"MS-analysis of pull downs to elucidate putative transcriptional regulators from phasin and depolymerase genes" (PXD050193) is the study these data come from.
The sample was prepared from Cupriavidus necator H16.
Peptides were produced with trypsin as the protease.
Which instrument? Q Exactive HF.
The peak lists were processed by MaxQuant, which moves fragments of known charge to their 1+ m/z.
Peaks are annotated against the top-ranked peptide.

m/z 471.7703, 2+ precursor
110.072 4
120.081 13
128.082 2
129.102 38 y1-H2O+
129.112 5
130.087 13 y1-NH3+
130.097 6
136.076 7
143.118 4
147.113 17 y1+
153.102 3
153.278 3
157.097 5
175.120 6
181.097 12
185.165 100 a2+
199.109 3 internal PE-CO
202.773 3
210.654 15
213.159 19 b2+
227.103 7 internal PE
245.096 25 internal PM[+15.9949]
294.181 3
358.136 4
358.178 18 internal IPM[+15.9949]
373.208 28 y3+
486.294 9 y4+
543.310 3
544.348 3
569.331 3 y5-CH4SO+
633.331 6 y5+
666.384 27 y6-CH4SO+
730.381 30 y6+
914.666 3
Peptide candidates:
#1 VIPM[+15.9949]LPEK (99%)
Elemental formula: C43H75N9O12S
Monoisotopic mass: 941.5256 Da
Precursor error: +0.5 ppm
Matched intensity: 77%
Cleavages seen: 5 of 7
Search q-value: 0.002
Precursor neutral mass: 941.526 Da